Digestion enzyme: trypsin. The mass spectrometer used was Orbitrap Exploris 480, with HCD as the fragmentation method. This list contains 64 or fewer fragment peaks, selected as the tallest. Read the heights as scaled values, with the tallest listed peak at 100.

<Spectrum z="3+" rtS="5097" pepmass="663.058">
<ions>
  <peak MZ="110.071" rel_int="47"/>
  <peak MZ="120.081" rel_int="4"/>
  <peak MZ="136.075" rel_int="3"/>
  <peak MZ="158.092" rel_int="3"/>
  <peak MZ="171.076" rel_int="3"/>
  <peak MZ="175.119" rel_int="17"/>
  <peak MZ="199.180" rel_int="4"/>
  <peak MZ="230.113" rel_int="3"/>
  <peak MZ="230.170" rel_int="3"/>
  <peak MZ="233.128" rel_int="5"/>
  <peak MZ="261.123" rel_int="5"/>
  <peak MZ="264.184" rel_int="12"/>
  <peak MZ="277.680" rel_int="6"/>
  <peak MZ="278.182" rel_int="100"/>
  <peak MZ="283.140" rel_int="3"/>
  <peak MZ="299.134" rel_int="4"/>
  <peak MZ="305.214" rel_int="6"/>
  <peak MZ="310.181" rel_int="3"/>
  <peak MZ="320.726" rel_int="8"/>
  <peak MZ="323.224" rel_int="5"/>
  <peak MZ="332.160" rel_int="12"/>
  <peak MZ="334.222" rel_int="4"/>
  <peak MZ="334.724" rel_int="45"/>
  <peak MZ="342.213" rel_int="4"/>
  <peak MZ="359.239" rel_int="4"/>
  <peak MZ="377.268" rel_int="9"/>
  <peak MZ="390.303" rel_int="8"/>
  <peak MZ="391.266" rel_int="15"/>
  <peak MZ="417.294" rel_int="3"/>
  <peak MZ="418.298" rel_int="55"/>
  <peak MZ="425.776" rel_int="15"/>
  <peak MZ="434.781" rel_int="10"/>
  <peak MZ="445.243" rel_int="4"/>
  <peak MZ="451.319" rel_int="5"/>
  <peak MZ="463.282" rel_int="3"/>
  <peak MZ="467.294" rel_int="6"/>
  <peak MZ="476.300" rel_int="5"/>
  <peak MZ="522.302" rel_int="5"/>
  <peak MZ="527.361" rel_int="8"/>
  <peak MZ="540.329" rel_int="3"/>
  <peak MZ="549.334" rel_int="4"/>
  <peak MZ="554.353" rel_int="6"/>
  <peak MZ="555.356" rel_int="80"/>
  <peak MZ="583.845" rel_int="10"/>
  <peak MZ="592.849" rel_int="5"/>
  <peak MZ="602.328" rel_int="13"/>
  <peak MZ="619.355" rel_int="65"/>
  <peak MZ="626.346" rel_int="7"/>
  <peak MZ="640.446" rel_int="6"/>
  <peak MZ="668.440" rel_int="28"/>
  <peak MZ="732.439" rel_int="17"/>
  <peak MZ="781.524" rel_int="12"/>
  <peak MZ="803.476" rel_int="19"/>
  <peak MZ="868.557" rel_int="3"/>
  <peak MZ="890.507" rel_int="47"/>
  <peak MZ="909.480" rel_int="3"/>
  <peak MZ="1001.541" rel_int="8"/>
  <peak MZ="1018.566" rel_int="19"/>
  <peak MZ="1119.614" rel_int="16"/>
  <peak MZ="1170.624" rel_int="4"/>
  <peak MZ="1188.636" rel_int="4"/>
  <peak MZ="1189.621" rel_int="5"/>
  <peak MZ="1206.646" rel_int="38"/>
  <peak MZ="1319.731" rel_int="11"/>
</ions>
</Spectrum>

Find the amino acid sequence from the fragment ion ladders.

Precursor: m/z 663.058; charge: 3+; neutral mass: 1986.152 Da.

y ions read from the C-terminal end; the starting point is water plus a proton (19.018):
y1 175.119: +156.101 = R
y3 359.239: +184.120 = possibly A + L/I
y4 522.302: +163.063 = Y
y5 619.355: +97.053 = P
y6 732.439: +113.084 = L/I
y7 803.476: +71.037 = A
y8 890.507: +87.031 = S
y9 1018.566: +128.059 = Q
y10 1119.614: +101.048 = T
y11 1206.646: +87.032 = S
y12 1319.731: +113.085 = L/I
Final y -> MH+: 667.43 = a gap, not read here

b series, read from the N-terminus, beginning at a proton (1.007):
b1 418.298: +417.291 = L/I with the terminal +304.21
b2 555.356: +137.058 = H
b3 668.440: +113.084 = L/I
b4 781.524: +113.084 = L/I
b5 868.557: +87.033 = S

So far the sequence reads (+304.21)-LHLLSTQSALPY{184.120}R, with masses in place of the unread parts. L stands for leucine or isoleucine, which have the same mass.

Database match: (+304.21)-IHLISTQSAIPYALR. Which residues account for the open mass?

Gap 184.120 -> AL (184.121)
Peptide mass: 1986.159 Da (calculated).

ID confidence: 0.99
Annotated peaks: imm. H (110.071) | imm. Y (136.075) | y1-NH3 (158.092) | y1 (175.119) | int. TQ (230.113) | int. PY-CO (233.128) | int. PY (261.123) | b2++ (278.182) | whole tag (305.214) | y5++ (310.181) | int. PYA (332.160) | b3++ (334.724) | y3-NH3 (342.213) | y3 (359.239) | a1 (390.303) | b4++ (391.266) | b1 (418.298) | b5-H2O++ (425.776) | b5++ (434.781) | int. AIPY (445.243) | b6-H2O++ (476.300) | y4 (522.302) | a2 (527.361) | b7-H2O++ (540.329) | b7++ (549.334) | b2 (555.356) | b8-H2O++ (583.845) | b8++ (592.849) | y5-NH3 (602.328) | y5 (619.355) | a3 (640.446) | b3 (668.440) | y6 (732.439) | b4 (781.524) | y7 (803.476) | b5 (868.557) | y8 (890.507) | y9-NH3 (1001.541) | y9 (1018.566) | y10 (1119.614) | y11-H2O (1188.636) | y11-NH3 (1189.621) | y11 (1206.646) | y12 (1319.731)